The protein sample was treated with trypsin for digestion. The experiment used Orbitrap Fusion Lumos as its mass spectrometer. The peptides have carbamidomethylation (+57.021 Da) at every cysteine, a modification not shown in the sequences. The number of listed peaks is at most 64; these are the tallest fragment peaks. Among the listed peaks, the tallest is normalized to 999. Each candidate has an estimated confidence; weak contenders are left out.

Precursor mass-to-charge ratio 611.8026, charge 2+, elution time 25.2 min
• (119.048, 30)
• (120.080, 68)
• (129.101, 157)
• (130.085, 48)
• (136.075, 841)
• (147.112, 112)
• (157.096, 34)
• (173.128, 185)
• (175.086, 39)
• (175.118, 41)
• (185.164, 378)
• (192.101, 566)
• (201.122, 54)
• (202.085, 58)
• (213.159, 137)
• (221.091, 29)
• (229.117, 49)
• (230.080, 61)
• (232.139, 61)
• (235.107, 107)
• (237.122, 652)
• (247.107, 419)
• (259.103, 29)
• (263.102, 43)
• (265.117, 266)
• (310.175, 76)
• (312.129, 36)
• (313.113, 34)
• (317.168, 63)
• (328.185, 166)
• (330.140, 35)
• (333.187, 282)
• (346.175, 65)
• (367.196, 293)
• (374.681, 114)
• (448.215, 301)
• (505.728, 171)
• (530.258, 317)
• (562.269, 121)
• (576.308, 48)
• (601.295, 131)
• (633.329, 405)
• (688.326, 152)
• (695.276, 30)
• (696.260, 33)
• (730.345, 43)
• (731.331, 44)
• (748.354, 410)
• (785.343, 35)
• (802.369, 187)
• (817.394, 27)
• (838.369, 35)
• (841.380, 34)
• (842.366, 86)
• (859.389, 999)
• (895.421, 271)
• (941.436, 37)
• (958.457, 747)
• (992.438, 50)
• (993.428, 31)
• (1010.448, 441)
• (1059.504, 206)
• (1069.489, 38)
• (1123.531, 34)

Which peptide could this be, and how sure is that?
VLDFN[+0.9840]GKDTGR
Conf.: near certain

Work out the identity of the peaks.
{"120.080": "imm. F", "175.118": "y1", "185.164": "a2", "213.159": "b2", "232.139": "y2", "310.175": "b3-H2O", "317.168": "y6 2+", "328.185": "b3", "333.187": "y3", "374.681": "y7 2+", "448.215": "y4", "505.728": "y9 2+", "562.269": "y10 2+", "576.308": "y5", "633.329": "y6", "730.345": "y7-H2O", "731.331": "y7-NH3", "748.354": "y7", "895.421": "y8", "992.438": "y9-H2O", "993.428": "y9-NH3", "1010.448": "y9", "1123.531": "y10"}

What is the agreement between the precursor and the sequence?
Referenced to the computed m/z of 611.8068, the error is -6.8 ppm.

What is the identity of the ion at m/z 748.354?
Ion y7 is the peak at m/z 748.354: the last 7 residues (NGKDTGR), charge 1+.